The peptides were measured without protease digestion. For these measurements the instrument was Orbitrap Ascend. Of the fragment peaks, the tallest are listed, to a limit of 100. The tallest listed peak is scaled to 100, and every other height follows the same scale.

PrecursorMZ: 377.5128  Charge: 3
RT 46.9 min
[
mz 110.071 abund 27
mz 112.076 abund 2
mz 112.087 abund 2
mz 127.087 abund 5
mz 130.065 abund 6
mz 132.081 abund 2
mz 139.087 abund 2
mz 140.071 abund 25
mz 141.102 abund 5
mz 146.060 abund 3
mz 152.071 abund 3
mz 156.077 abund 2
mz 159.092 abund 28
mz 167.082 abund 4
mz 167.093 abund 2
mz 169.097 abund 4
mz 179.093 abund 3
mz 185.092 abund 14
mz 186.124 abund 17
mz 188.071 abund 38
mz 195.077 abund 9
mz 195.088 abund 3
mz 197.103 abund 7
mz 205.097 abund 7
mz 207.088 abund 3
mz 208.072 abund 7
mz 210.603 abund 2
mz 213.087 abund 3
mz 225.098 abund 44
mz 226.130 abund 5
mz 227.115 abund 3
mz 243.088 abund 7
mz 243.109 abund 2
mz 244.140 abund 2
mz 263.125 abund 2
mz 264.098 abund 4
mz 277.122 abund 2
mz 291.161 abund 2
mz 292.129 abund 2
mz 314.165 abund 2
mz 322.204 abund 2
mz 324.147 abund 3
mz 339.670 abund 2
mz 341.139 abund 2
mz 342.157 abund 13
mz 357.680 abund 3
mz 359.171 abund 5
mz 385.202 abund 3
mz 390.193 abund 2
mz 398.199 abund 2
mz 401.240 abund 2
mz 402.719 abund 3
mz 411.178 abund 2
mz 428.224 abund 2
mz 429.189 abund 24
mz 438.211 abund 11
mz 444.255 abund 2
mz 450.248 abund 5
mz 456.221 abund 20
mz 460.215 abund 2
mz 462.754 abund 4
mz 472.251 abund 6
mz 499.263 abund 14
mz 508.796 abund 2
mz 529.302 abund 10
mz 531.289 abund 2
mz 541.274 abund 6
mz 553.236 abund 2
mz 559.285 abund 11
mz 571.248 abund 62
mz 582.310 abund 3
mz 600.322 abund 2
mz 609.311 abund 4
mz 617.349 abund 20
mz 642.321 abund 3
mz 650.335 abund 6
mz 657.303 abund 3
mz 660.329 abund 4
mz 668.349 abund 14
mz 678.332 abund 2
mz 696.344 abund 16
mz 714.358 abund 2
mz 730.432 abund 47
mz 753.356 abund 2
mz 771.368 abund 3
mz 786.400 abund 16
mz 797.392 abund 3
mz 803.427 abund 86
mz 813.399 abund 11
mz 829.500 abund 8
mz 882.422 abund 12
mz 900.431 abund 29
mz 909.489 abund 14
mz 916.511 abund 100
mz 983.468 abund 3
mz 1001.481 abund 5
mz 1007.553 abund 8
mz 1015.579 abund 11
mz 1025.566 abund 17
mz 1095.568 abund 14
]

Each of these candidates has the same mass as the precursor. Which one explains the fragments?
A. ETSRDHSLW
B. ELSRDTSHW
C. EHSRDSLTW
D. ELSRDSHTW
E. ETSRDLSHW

Selected: E, ETSRDLSHW. In terms of matched b and y ions, the counts are 5 for A, 4 for B, 2 for C, 2 for D and 7 for E.

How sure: 99%
Interpreted peaks: imm(H) = 110.071; imm(R-NH3) = 112.087; imm(W) = 159.092; y1 = 205.097; b2-H2O = 213.087; y2-H2O = 324.147; y2 = 342.157; int. SRD = 359.171; y6-H2O^2+ = 398.199; y3-H2O = 411.178; y3 = 429.189; b4-H2O = 456.221; int. TSRD = 460.215; int. SRDL = 472.251; b5-H2O = 571.248; y5 = 657.303; b7-H2O = 771.368; y6 = 813.399; y7-H2O = 882.422; y7 = 900.431; y8-H2O = 983.468; y8 = 1001.481